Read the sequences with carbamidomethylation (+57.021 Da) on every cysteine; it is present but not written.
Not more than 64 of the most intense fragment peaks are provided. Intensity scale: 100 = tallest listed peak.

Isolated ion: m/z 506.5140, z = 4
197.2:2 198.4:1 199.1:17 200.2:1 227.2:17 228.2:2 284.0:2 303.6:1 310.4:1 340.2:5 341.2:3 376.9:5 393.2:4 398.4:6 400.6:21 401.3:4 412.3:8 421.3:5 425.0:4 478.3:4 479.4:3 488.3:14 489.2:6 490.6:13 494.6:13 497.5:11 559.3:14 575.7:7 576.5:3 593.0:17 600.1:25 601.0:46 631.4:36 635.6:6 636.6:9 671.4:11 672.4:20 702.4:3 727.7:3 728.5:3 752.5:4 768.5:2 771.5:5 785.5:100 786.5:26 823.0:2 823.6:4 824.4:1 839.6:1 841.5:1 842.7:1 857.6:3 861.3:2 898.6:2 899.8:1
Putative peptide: HSPVK(+8.01)PMSATK(+8.01)DHHNNAK(+8.01) (very strong, 98%)
Modified residues: a heavy SILAC label on K5, a heavy SILAC label on K11 and a heavy SILAC label on K18; Formula: C66[13C]18H135N23[15N]6O26S; Theoretical neutral mass: 2022.0280 Da; Intensity explained: 28%; Source protein: Gram-positive cocci surface proteins LPxTG domain-containing protein (TMSFP482_05050, A0A5S9EUL3); Protein positions: 974-991; Stretches of unproven order: H1-V4, K5-T10, K11-N15, A17-K18
Annotation:
* 340.2 = y3 +NAK(+8.01)
* 490.6 = y8++
* 421.3 = b4
* 600.1 = b16+++
* 785.5 = b7 or b14++

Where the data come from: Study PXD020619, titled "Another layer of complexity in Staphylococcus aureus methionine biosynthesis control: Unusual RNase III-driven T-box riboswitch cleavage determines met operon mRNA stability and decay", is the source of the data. This one is from Staphylococcus aureus subsp. aureus str. Newman. The sample: strain: Newman; material: cells; medium: chemically defined medium without methionine; treatment: methionine addition after methionine deprivation; dose: 10 mM methionine. Proteolysis was carried out with trypsin. MS2 resolution: low (0.5 m/z tolerance).